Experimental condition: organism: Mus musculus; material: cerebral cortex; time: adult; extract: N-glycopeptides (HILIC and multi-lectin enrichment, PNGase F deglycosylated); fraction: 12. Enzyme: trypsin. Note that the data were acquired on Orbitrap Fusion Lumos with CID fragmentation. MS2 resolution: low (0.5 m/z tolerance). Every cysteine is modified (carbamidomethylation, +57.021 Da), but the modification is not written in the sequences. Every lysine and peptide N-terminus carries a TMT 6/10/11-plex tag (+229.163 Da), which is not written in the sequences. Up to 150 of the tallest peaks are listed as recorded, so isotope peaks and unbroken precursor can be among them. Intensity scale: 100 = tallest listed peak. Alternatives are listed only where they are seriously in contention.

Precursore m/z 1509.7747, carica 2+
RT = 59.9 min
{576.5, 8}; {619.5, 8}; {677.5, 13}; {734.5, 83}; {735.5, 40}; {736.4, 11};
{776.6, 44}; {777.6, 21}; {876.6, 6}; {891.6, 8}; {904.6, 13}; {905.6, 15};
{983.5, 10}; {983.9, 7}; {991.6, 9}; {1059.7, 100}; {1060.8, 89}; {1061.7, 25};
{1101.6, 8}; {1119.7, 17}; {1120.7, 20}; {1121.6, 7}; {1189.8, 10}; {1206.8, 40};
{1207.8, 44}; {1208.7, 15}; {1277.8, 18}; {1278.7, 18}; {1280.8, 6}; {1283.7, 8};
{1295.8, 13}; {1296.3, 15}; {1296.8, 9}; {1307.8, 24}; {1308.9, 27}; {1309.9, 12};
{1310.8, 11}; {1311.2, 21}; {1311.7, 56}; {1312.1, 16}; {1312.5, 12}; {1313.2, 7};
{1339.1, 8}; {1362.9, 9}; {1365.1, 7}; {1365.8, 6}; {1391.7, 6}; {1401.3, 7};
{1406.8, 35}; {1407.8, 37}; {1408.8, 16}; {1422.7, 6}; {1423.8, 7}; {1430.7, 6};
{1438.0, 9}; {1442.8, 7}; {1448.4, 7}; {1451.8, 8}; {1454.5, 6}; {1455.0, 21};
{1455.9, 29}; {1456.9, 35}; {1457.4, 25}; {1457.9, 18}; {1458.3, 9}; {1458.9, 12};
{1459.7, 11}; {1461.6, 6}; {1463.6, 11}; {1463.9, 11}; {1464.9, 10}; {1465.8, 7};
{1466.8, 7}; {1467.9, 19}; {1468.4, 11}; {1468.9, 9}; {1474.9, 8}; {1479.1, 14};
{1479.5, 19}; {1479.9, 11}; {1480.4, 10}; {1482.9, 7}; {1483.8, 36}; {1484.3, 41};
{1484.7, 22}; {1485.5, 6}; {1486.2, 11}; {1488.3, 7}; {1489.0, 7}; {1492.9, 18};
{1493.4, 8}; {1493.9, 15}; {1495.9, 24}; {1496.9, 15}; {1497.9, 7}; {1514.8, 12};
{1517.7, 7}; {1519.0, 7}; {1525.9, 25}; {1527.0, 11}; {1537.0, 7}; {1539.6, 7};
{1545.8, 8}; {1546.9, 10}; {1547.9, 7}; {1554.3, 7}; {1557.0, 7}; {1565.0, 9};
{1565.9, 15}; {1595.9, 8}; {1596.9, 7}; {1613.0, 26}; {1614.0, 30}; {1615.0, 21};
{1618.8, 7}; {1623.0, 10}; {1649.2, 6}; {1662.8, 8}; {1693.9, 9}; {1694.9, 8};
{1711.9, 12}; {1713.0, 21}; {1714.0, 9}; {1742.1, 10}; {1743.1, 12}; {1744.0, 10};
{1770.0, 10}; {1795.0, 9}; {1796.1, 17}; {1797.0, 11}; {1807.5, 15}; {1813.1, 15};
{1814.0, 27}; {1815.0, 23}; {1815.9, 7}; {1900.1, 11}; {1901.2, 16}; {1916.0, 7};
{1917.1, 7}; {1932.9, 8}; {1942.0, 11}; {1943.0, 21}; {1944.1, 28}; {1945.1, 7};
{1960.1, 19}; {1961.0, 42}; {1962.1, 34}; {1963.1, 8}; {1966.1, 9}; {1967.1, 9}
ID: NAFGDGLSQSAEGTFTFPADVTTVK (99%)
Modified residues: only the fixed ones | Formula: C129[13C]8H210N30[15N]2O44 | Calculated mass: 3017.5388 Da | Mass error: -1.3 ppm | Bond coverage: 17 of 24 | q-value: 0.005 | Residues the ladder does not order: N1-G4, G6-L7, P18-A19, T23-K25
Fragment annotation: 576.5 -> y3; 619.5 -> b4; 677.5 -> y4; 734.5 -> b5; 735.5 -> b5 13C; 776.6 -> y5; 777.6 -> y5 13C; 876.6 -> a7; 891.6 -> y6; 904.6 -> b7; 991.6 -> b8; 1059.7 -> y8; 1101.6 -> b9-H2O; 1119.7 -> b9; 1189.8 -> b10-NH3 or y9-NH3; 1206.8 -> y9; 1277.8 -> b11; 1307.8 -> y10; 1406.8 -> b12; 1407.8 -> b12 13C; 1455.0 -> y11; 1463.9 -> b13; 1464.9 -> b13 13C; 1546.9 -> b14-H2O; 1595.9 -> y13-NH3; 1596.9 -> y13-NH3 13C; 1613.0 -> y13; 1614.0 -> y13 13C; 1693.9 -> b15-H2O; 1711.9 -> b15; 1742.1 -> y14; 1743.1 -> y14 13C; 1795.0 -> y15-H2O or b16-H2O; 1813.1 -> y15; 1900.1 -> y16; 1901.2 -> y16 13C; 1942.0 -> b17-H2O; 1943.0 -> b17-NH3; 1944.1 -> b17-NH3 13C; 1960.1 -> b17